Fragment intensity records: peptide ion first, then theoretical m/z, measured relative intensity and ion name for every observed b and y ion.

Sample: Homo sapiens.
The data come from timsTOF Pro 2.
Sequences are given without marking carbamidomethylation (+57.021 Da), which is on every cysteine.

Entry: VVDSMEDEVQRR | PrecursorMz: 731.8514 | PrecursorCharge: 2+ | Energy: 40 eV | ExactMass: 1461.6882
m/z|Relative|Annotation
401.20|0.77|b4
532.24|0.71|b5
558.35|0.90|y4
661.29|0.92|b6
687.39|0.55|y5
776.31|1.00|b7
802.42|0.93|y6
1264.56|0.40|y10
1288.58|0.56|b11
END

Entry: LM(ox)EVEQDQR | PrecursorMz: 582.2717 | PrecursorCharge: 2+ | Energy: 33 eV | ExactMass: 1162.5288
m/z|Relative|Annotation
261.13|0.45|b2
303.18|0.69|y2
390.17|0.34|b3
418.20|0.47|y3
489.24|0.10|b4
546.26|0.23|y4
618.28|0.20|b5
675.31|0.62|y5
774.37|0.71|y6
903.42|1.00|y7
1050.45|0.22|y8
END

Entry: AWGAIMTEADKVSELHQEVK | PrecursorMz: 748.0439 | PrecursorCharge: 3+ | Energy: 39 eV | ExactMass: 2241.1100
m/z|Relative|Annotation
386.18|0.73|b4
499.27|0.57|b5
503.28|0.47|y4
656.35|0.64|y11++
691.87|0.74|y12++
731.35|0.51|b7
753.43|0.25|y6
806.91|0.69|y14++
870.42|0.70|b16++
872.43|1.00|y15++
882.47|0.27|y7
928.97|0.87|y16++
934.45|0.27|b17++
964.49|0.70|y17++
969.50|0.95|y8
993.00|0.95|y18++
1196.66|0.48|y10
1382.73|0.38|y12
END

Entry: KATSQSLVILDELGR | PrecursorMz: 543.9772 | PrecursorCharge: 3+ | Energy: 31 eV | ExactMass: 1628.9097
m/z|Relative|Annotation
474.27|0.83|y4
589.29|0.39|y5
603.31|0.68|b6
702.38|1.00|y6
716.39|0.35|b7
815.46|0.47|y7
928.55|0.44|b9
END

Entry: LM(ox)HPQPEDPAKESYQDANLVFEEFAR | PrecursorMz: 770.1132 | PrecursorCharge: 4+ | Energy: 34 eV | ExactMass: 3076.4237
m/z|Relative|Annotation
246.16|0.18|y2
393.22|0.33|y3
399.69|0.33|y6++
449.23|0.67|y7++
482.71|0.33|b8++
505.77|0.21|y8++
522.27|0.33|y4
562.79|0.43|y9++
566.76|0.27|b10++
623.30|0.28|b5
630.81|0.33|b11++
651.31|0.41|y5
798.38|1.00|y6
801.38|0.04|y13++
820.37|0.25|b14++
849.39|0.26|b7
884.40|0.25|b15++
897.45|0.48|y7
909.42|0.10|y15++
941.92|0.44|b16++
964.42|0.15|b8
977.44|0.16|b17++
1010.53|0.17|y8
1034.46|0.26|b18++
1091.00|0.51|b19++
1115.03|0.28|y19++
1124.57|0.10|y9
1132.51|0.10|b10
1140.53|0.37|b20++
1310.64|0.22|y11
1343.11|0.46|b23++
END

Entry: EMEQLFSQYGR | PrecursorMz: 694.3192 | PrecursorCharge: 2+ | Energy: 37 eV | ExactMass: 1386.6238
m/z|Relative|Annotation
395.20|0.61|y3
518.19|0.64|b4
523.26|0.74|y4
610.29|1.00|y5
631.28|0.46|b5
757.36|0.44|y6
865.38|0.53|b7
870.45|0.45|y7
998.51|0.34|y8
1127.55|0.38|y9
END